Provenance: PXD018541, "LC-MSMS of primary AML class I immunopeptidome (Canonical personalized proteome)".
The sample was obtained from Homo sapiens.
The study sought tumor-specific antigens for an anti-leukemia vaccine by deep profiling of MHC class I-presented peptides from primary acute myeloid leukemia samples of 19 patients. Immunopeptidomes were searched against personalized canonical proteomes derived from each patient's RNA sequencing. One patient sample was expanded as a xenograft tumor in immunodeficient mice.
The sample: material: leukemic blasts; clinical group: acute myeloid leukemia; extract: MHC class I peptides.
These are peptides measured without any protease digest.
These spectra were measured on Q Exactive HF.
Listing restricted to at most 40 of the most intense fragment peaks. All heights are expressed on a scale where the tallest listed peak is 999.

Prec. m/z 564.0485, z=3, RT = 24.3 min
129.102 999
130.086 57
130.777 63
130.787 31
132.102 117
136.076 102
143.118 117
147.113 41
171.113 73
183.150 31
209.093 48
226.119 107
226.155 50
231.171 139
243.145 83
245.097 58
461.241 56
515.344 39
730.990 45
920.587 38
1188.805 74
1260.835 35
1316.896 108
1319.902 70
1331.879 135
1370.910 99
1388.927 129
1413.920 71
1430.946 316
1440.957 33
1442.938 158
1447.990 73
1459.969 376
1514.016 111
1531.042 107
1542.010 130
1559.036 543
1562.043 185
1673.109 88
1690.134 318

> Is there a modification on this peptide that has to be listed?
No, none to report.

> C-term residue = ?
L/I, leucine or isoleucine.

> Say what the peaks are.
y1: 132.102
internal AV-CO: 143.118
internal AV: 171.113
b2-NH3: 226.119
y2: 231.171
b2: 243.145
b7: 920.587
y11: 1319.902
b11-H2O: 1370.910
b11: 1388.927
b12-NH3: 1442.938
y12: 1447.990
b12: 1459.969
a13: 1531.042
b13-NH3: 1542.010
b13: 1559.036
y13: 1562.043
parent: 1690.134

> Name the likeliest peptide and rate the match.
KNKHKRKKVKLAVL
Confidence in the match: 99%

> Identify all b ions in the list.
b2, b7, b11, b12 and b13.

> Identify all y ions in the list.
y1, y2, y11, y12 and y13.